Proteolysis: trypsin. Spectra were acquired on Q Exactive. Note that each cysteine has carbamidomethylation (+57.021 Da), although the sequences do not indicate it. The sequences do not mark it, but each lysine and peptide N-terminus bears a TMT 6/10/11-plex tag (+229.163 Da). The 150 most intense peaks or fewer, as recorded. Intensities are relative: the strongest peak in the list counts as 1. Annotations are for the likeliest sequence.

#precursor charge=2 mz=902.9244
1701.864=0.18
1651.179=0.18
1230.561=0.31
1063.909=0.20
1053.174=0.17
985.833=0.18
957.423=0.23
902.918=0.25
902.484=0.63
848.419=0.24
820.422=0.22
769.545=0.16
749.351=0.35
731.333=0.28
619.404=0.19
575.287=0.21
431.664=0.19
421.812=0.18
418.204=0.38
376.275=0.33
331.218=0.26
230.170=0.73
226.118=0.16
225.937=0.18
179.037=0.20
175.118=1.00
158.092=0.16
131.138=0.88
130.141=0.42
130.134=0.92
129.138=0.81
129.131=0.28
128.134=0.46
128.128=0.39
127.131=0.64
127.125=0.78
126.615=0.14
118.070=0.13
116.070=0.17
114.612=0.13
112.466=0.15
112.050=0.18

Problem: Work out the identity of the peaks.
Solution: [(175.12, "y1 +R"), (418.20, "y3 +NE"), (731.33, "y6 +TPD"), (957.42, "y8 +PE"), (1230.56, "y11 +SSV"), (331.22, "b1 +T"), (575.29, "b3 +ED"), (749.35, "b5 +SS"), (848.42, "b6 +V"), (158.09, "y1-NH3"), (820.42, "a6"), (902.92, "prec++"), (230.17, "cleaved tag"), (127.13, "reporter"), (127.13, "reporter"), (128.13, "reporter"), (128.13, "reporter"), (129.13, "reporter"), (129.14, "reporter"), (130.13, "reporter"), (130.14, "reporter"), (131.14, "reporter")]

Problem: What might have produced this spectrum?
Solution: TEDSSVPETPDNER, 99%

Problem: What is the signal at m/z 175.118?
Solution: You are looking at y1 at m/z 175.118, which corresponds to the last residue (R), charge 1+.

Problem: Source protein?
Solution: SWI/SNF-related matrix-associated actin-dependent regulator of chromatin subfamily A containing DEAD/H box 1 (SMARCAD1, Q9H4L7), residues 63 to 76.

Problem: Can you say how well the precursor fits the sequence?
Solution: Computed m/z 902.9236, giving +0.9 ppm error.

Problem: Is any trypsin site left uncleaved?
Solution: No missed sites.